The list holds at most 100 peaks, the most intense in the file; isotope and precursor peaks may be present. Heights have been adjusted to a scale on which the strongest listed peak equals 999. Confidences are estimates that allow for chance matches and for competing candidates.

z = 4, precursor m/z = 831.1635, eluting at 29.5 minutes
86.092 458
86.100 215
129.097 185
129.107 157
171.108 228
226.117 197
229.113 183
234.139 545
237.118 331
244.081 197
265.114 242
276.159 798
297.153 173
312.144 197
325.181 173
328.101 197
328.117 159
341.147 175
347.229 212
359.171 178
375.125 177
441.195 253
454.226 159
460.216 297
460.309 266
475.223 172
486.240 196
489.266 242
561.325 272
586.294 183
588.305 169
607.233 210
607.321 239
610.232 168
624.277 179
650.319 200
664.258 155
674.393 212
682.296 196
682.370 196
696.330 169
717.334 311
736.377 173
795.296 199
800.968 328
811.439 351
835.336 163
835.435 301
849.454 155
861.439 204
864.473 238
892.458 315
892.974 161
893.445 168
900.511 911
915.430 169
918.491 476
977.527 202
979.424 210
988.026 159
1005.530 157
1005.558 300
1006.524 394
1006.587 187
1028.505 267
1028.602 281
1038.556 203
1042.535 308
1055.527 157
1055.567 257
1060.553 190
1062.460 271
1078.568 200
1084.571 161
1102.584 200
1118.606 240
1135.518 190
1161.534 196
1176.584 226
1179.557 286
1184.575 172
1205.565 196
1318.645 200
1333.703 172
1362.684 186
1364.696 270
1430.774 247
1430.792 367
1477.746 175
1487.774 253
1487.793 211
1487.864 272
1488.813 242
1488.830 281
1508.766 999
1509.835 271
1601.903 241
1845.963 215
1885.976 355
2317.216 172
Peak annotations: 489.266 y(4) | 918.491 y(9) | 1055.567 y(10) +H | 1184.575 y(11) +E | 1508.766 y(14) +PIN | 811.439 y(15)++ +L | 892.974 y(16)++ +Y | 1885.976 y(17) +T | 610.232 b(5) | 835.336 b(7)-NH3 | 86.100 immonium L/I
Putative IDs:
#1 STC[Carbamidomethyl]NFLESLGVEVTYLPINEHGSITADQVK: good, 90%
Modified residues: carbamidomethylation on C3 | Molecular formula: C145H229N37O50S | Calculated mass: 3320.6235 Da | Precursor error: +0.4 ppm | Bonds covered: 9 of 29 | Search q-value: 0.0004 | From protein: Cysteine desulfurase IscS (iscS, Q9ZML2) | Location: 109-138 | Order not fixed by the main ion series: S1-F5, L6-V13, P17-N19, G22-A26, D27-K30

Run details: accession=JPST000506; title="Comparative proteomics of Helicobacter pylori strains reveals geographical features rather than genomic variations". The sample: organism: Helicobacter pylori. Proteolytic enzyme: trypsin.